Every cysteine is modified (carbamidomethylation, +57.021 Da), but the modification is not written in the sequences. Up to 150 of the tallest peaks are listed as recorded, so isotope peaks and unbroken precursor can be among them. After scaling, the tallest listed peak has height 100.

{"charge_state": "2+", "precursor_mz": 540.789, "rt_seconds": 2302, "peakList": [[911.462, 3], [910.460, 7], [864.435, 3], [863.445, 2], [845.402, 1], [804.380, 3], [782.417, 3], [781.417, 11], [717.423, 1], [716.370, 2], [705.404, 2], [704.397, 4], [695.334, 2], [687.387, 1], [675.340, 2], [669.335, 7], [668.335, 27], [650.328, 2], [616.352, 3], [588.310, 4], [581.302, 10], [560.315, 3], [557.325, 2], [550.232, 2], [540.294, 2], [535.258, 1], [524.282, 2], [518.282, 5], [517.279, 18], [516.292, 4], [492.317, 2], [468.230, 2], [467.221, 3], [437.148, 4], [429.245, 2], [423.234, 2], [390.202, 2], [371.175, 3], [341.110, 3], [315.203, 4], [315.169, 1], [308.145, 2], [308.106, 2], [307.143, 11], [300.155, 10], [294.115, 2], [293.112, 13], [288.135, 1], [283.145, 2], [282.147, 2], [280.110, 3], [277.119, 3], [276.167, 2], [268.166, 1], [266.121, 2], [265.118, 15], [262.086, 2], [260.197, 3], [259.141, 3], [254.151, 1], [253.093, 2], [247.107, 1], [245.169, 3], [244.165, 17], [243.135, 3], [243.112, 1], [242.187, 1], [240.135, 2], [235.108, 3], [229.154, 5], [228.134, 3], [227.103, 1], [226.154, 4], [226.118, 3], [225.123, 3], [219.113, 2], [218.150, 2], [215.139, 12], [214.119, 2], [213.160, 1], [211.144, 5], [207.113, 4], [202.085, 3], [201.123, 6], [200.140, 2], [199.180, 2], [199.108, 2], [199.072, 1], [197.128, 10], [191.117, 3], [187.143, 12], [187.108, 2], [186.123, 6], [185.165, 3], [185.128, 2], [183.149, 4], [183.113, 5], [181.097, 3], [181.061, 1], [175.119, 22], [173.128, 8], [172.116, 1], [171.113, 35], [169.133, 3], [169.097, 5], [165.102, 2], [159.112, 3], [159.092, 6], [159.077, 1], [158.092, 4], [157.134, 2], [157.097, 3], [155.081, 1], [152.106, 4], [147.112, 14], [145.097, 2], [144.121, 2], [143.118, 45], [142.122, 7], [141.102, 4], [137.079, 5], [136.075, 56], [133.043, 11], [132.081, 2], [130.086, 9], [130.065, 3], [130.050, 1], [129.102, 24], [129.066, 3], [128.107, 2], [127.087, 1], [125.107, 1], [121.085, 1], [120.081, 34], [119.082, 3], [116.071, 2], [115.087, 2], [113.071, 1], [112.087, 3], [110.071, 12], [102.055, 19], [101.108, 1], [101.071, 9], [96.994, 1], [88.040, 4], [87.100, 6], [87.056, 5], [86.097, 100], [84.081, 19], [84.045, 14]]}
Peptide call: GLEISGTFTR 0.99
Matched intensity: 41% | Backbone bonds with an ion: 8 of 9 | Source protein: AP-1 complex subunit beta-1 (AP1B1, Q10567) | Residues: 731-740 | Observed mass: 1079.563 Da | Residues whose order the peaks leave open: G1-L2
Ions assigned: y1+ +R 175.12 | y2+ +T 276.17 | y3+ +F 423.23 | y4+ +T 524.28 | y5+ +G 581.30 | y6+ +S 668.34 | y7+ +I 781.42 | y8+ +E 910.46 | b2+ +GL 171.11 | b3+ +E 300.16 | y1-NH3+ 158.09 | y2-NH3+ 259.14 | y6-H2O+ 650.33 | b3-H2O+ 282.15 | a2+ 143.12 | immonium E-H2O 84.05 | immonium L/I 86.10 | immonium E 102.06 | immonium R-NH3 112.09 | immonium F 120.08 | immonium L/I isotope 87.10 | immonium F isotope 121.09 | a2+ isotope 144.12 | b2+ isotope 172.12 | y6+ isotope 669.34 | y7+ isotope 782.42 | y8+ isotope 911.46

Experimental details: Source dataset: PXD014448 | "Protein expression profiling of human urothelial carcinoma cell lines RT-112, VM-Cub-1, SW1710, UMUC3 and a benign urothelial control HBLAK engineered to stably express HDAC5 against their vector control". Species sampled: Homo sapiens. Recorded for this sample: strain: HBLAK; material: cultured cells; genotype: empty vector control; health: benign urothelial; medium: CnT-Prime epithelial culture medium. Proteolysis: trypsin. The instrument in this experiment was Q Exactive; ions were fragmented by HCD.